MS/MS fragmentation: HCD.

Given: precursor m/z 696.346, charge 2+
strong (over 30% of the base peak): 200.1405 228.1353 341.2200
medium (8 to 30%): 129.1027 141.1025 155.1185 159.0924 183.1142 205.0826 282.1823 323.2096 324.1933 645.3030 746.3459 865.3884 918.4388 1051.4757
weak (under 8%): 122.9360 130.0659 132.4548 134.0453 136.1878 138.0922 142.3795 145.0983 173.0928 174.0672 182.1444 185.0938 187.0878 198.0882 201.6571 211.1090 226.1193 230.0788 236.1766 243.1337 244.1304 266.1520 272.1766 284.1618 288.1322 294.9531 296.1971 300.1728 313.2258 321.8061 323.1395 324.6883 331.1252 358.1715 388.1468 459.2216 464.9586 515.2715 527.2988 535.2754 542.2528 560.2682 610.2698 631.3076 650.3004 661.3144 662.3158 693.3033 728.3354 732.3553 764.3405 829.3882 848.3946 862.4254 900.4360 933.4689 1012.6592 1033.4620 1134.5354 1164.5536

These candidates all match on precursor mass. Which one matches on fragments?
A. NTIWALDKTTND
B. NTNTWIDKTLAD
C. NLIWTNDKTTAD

Choose C, NLIWTNDKTTAD. b and y ions matched to peaks: 3 for A, 2 for B and 11 for C.

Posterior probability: 0.99
Explained peaks: y1 (134.0453) | internal-TA-CO (145.0983) | immonium W (159.0924) | internal-TA (173.0928) | a2 (200.1405) | y2 (205.0826) | b2-NH3 (211.1090) | b2 (228.1353) | internal-ND (230.0788) | internal-DK (244.1304) | internal-IW-CO (272.1766) | internal-IW (300.1728) | a3 (313.2258) | b3-H2O (323.2096) | b3-NH3 (324.1933) | internal-TND (331.1252) | b3 (341.2200) | internal-NDK (358.1715) | internal-TNDK (459.2216) | b4 (527.2988) | y5 (535.2754) | y6 (650.3004) | y7 (764.3405) | y8 (865.3884) | y9-H2O (1033.4620) | y9 (1051.4757) | y10 (1164.5536)